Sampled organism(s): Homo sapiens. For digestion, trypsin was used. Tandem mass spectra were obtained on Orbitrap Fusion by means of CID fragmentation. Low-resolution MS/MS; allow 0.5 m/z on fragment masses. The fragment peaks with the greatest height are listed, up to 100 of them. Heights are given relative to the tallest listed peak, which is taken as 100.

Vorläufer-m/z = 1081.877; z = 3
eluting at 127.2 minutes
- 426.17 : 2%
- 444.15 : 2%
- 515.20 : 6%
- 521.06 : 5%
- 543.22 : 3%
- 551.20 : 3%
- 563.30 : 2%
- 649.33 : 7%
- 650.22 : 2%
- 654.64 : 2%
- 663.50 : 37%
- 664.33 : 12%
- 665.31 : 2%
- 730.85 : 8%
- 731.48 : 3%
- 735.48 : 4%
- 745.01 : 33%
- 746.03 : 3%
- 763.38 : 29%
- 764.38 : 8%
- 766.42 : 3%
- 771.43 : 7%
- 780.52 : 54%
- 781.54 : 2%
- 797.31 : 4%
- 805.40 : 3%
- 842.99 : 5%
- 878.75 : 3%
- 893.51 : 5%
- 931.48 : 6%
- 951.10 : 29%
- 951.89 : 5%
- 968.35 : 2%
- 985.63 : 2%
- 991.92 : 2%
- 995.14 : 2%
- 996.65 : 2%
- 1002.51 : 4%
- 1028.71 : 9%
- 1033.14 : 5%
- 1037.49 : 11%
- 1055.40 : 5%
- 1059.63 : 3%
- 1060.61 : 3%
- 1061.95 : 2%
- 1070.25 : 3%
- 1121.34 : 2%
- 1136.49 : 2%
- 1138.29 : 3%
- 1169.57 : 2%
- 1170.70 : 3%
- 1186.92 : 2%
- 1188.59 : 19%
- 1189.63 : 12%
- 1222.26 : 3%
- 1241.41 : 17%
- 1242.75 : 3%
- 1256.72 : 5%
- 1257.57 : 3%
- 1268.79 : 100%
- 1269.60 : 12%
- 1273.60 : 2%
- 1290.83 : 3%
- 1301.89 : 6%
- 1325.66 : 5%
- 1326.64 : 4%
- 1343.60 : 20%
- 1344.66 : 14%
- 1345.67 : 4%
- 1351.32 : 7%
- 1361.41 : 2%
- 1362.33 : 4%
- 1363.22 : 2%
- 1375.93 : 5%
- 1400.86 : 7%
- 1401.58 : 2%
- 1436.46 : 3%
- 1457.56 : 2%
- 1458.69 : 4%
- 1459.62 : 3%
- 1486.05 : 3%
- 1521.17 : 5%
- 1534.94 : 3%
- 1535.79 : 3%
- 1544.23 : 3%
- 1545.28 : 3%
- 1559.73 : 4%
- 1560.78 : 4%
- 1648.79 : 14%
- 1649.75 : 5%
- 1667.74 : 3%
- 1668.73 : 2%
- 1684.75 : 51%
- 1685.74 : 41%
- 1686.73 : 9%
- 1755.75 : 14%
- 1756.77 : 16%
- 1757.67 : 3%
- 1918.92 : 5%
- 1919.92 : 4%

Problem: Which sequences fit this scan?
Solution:
  [TMT6plex]-TYGLVPAAGEHYAPEDSSNSYYVVAVVR 99%

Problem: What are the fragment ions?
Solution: 444.15 = y4; 543.22 = y5; 551.20 = b3; 663.50 = b11^2; 745.01 = b12^2; 763.38 = b5; 764.38 = b5 13C; 780.52 = b13^2; 805.40 = y7; 842.99 = y15^2; 893.51 = b15^2; 931.48 = b7; 951.10 = b16^2; 1002.51 = b8; 1028.71 = y18^2; 1037.49 = y9-H2O; 1059.63 = b9; 1169.57 = y10; 1188.59 = b10; 1189.63 = b10 13C; 1241.41 = y23^2; 1256.72 = y11; 1257.57 = y11 13C; 1343.60 = y12; 1344.66 = y12 13C; 1458.69 = y13; 1459.62 = y13 13C; 1559.73 = b13; 1560.78 = b13 13C; 1667.74 = y15-NH3; 1668.73 = y15-NH3 13C; 1684.75 = y15; 1685.74 = y15 13C; 1755.75 = y16; 1756.77 = y16 13C; 1918.92 = y17; 1919.92 = y17 13C

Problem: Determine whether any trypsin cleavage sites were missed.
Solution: None.

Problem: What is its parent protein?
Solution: Melanotransferrin (MELTF, P08582), residues 431 to 458.

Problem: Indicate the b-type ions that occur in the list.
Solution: b3, b5, b7, b8, b9, b10, b11, b12, b13, b15 and b16.

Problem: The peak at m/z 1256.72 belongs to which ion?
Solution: The signal at m/z 1256.72 is annotated y11: the last 11 residues (SNSYYVVAVVR), charge 1+.